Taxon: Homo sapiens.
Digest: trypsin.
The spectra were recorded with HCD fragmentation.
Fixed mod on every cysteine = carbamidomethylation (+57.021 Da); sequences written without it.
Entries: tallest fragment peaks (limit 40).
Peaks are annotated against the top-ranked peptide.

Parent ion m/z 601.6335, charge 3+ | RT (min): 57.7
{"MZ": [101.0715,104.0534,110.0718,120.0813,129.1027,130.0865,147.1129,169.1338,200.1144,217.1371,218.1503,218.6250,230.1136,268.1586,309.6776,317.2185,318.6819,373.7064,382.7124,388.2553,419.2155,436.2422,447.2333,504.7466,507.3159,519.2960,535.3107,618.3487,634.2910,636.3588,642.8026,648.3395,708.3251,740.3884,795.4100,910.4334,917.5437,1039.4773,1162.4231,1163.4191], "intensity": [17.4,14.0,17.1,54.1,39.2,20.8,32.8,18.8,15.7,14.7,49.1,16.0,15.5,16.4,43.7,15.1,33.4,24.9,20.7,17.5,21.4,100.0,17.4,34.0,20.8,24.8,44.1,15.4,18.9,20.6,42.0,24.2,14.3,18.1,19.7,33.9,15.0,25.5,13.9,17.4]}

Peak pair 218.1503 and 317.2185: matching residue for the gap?
Gap of 99.0682 observed, consistent with residue mass 99.0684 for valine (V).

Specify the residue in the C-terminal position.
Lysine, symbol K.

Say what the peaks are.
* 101.0715 = Q immonium
* 104.0534 = M immonium
* 110.0718 = H immonium
* 120.0813 = F immonium
* 129.1027 = y1-18
* 130.0865 = y1-17
* 147.1129 = y1
* 200.1144 = b1
* 218.1503 = y2
* 218.6250 = b3^2+
* 230.1136 = internal TQ
* 268.1586 = b4^2+
* 309.6776 = b5-18^2+
* 317.2185 = y3
* 318.6819 = b5^2+
* 373.7064 = b6-18^2+
* 382.7124 = b6^2+
* 388.2553 = y4
* 419.2155 = b3-17
* 436.2422 = b3
* 447.2333 = b7^2+
* 504.7466 = b8^2+
* 507.3159 = a4
* 519.2960 = y5
* 535.3107 = b4
* 618.3487 = b5-18
* 634.2910 = b10-17^2+
* 636.3588 = b5
* 642.8026 = b10^2+
* 648.3395 = y6
* 708.3251 = b11^2+
* 795.4100 = y7
* 910.4334 = y8
* 1039.4773 = y9

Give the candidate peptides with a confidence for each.
- (+43.01)-RVHVTQEDFEMAVAK (99%)